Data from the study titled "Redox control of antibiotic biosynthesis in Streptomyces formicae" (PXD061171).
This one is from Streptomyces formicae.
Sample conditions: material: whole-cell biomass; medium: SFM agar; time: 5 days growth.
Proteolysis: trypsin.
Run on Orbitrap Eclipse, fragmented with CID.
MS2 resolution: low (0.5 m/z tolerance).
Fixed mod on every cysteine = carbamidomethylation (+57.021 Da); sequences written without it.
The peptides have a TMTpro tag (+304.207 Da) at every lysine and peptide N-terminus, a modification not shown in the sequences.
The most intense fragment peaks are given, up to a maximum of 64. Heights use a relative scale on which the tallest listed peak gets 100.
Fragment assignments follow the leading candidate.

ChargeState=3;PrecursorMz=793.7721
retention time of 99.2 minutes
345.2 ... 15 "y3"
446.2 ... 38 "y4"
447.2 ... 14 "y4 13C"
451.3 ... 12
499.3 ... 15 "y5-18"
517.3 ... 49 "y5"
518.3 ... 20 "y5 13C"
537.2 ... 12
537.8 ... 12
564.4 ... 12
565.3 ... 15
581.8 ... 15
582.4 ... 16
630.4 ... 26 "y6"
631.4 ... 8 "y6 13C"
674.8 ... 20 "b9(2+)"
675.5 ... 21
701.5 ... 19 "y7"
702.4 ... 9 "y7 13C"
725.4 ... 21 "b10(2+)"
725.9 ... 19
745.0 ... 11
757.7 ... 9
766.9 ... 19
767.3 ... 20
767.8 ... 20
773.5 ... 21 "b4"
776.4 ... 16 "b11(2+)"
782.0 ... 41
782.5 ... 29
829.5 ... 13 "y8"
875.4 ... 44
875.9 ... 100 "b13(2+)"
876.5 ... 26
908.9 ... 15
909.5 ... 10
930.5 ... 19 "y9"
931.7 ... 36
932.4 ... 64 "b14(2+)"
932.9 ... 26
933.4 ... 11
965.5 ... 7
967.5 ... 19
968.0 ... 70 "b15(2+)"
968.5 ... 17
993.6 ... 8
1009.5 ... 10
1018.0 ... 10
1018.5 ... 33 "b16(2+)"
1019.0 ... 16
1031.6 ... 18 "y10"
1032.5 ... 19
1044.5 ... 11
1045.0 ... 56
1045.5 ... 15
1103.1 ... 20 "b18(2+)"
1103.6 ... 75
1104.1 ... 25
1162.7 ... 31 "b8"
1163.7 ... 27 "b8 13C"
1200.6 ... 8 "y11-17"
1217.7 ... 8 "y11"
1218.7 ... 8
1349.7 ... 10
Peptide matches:
1) LLELCTGAWTTQALATAVR: 90%
Monoisotopic mass: 2378.2953 Da
Precursor error: -0.3 ppm
Cleavages seen: 11 of 18
Source protein: O-methyltransferase (KY5_8024, A0A291QN97)
Location: 246-264
Protein's organism: Streptomyces formicae